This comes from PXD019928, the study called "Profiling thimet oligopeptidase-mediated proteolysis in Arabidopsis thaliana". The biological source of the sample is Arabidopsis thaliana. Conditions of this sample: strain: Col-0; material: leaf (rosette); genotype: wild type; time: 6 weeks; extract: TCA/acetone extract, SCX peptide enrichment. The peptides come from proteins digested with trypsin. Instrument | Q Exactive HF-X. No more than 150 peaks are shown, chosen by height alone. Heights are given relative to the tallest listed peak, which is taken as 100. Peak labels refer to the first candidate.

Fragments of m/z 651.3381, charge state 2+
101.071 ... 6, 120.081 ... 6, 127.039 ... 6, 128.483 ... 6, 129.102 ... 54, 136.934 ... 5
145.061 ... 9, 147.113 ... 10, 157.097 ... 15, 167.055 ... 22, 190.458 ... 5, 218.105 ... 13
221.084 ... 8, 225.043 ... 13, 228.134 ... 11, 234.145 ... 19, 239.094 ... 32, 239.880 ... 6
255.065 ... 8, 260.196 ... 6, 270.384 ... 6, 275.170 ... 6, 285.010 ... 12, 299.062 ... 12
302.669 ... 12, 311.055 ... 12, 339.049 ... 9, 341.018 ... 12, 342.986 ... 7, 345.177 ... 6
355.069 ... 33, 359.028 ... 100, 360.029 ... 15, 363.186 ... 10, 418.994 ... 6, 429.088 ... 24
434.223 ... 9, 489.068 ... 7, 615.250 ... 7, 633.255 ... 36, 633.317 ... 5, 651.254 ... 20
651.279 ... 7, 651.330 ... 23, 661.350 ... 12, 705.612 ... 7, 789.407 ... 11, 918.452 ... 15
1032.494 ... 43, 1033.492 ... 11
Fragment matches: Q immonium 101.071, a2 129.102, y1 147.113, b2 157.097, y2 234.145, y3-H2O 345.177, y3 363.186, y4 434.223, y6 661.350, y7 789.407, y8 918.452, y9 1032.494, y9 M+1 1033.492
Candidates:
  GVINEQNLAESK, 50%
  GVINEQNIAESK, 50%
I/L variants: identical fragment masses.
Observed mass: 1300.662 Da